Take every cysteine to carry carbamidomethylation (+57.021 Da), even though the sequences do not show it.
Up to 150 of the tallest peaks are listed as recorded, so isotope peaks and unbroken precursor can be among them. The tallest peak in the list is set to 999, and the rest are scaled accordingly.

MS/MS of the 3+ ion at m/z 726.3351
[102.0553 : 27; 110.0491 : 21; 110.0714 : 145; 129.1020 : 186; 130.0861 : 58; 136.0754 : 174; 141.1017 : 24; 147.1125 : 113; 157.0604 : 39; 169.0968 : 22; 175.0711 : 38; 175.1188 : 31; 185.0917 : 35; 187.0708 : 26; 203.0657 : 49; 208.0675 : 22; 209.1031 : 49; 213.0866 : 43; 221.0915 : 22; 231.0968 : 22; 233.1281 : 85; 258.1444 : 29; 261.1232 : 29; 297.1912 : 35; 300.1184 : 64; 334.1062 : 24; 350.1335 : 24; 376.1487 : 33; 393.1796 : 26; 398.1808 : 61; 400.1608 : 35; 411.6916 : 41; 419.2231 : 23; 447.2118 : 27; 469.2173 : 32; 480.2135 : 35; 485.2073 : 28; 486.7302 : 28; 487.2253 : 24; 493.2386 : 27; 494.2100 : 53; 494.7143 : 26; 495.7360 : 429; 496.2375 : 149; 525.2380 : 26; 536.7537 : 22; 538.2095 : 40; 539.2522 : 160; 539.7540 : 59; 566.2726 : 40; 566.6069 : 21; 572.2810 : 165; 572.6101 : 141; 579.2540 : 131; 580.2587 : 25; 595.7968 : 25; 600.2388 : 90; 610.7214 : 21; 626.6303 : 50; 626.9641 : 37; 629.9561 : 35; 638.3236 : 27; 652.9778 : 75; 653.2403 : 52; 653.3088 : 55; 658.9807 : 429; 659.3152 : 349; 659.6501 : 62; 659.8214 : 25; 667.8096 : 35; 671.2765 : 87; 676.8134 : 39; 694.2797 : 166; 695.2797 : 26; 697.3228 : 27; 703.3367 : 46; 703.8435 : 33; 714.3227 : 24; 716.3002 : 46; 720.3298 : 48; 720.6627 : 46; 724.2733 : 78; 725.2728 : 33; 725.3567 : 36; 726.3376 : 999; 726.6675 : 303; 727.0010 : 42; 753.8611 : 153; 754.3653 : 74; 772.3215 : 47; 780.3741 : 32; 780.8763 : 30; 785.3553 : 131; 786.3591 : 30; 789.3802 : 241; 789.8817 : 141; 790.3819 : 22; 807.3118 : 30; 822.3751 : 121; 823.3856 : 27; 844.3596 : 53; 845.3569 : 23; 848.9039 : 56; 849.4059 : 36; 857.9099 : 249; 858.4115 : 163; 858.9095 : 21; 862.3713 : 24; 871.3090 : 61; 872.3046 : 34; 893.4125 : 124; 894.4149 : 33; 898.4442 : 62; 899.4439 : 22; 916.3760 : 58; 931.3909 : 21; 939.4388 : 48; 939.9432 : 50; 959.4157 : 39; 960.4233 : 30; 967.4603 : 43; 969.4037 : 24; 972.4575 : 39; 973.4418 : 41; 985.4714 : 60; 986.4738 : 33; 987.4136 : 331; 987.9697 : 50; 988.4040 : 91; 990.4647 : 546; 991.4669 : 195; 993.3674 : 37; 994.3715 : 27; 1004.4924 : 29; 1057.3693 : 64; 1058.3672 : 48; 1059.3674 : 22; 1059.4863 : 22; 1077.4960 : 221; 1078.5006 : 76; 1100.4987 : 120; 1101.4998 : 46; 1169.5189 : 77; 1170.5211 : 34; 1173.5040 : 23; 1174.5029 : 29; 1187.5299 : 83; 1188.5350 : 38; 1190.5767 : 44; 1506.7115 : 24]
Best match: SDPYHATSGALSPAKDCGSQK (confident, 99%)
Modified residues: only the fixed ones
Source protein: Gap junction alpha-1 protein (GJA1, P17302)
Residues: 244-264
Taxon: Homo sapiens
Precursor neutral mass: 2175.983 Da
Residues the ladder does not order: S8-G9, G18-Q20
Fragment matches:
147.1125 → y1
419.2231 → y4
579.2540 → y5
694.2797 → y6
822.3751 → y7
411.6916 → y7 2+
893.4125 → y8
447.2118 → y8 2+
990.4647 → y9
495.7360 → y9 2+
1077.4960 → y10
539.2522 → y10 2+
1190.5767 → y11
595.7968 → y11 2+
703.3367 → y14 2+
1506.7115 → y15
753.8611 → y15 2+
789.3802 → y16 2+
857.9099 → y17 2+
939.4388 → y18 2+
626.6303 → y18 3+
987.9697 → y19 2+
658.9807 → y19 3+
697.3228 → y20 3+
203.0657 → b2
300.1184 → b3
600.2388 → b5
671.2765 → b6
772.3215 → b7
916.3760 → b9
987.4136 → b10
494.2100 → b10 2+
1100.4987 → b11
1187.5299 → b12
129.1020 → y1-H2O
130.0861 → y1-NH3
258.1444 → y2-NH3
972.4575 → y9-H2O
973.4418 → y9-NH3
486.7302 → y9-H2O 2+
487.2253 → y9-NH3 2+
1059.4863 → y10-H2O
780.3741 → y16-H2O 2+
848.9039 → y17-H2O 2+
969.4037 → b10-H2O
485.2073 → b10-H2O 2+
1169.5189 → b12-H2O
175.0711 → a2
959.4157 → a10
720.3298 → parent-H2O 3+
726.3376 → parent 3+
141.1017 → int(PA-CO)
169.0968 → int(PA)
185.0917 → int(SP)
209.1031 → int(HA)
213.0866 → int(DP)
233.1281 → int(PY-CO)
261.1232 → int(PY)
297.1912 → int(PAK)
376.1487 → int(DPY)
398.1808 → int(PYH)
469.2173 → int(PYHA)
110.0714 → immonium H
136.0754 → immonium Y
494.7143 → b10 2+ isotope
496.2375 → y9 2+ isotope
539.7540 → y10 2+ isotope
580.2587 → y5 isotope
626.9641 → y18 3+ isotope
659.3152 → y19 3+ isotope
659.6501 → y19 3+ 2nd isotope
695.2797 → y6 isotope
703.8435 → y14 2+ isotope
720.6627 → parent-H2O 3+ isotope
726.6675 → parent 3+ isotope
727.0010 → parent 3+ 2nd isotope
754.3653 → y15 2+ isotope
780.8763 → y16-H2O 2+ isotope
789.8817 → y16 2+ isotope
790.3819 → y16 2+ 2nd isotope
823.3856 → y7 isotope
849.4059 → y17-H2O 2+ isotope
858.4115 → y17 2+ isotope
858.9095 → y17 2+ 2nd isotope
894.4149 → y8 isotope
939.9432 → y18 2+ isotope
960.4233 → a10 isotope
991.4669 → y9 isotope
1078.5006 → y10 isotope
1101.4998 → b11 isotope
1170.5211 → b12-H2O isotope
1188.5350 → b12 isotope

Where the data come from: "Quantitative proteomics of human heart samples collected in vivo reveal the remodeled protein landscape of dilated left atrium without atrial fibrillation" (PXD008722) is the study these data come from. The origin of the sample is Homo sapiens. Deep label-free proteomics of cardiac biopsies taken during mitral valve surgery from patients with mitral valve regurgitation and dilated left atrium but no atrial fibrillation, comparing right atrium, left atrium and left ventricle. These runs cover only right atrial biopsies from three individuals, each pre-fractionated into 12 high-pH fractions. The sample: material: right atrium biopsy; clinical group: mitral valve regurgitation; fraction: 4. Protease: trypsin. The instrument in this experiment was Q Exactive; ions were fragmented by HCD.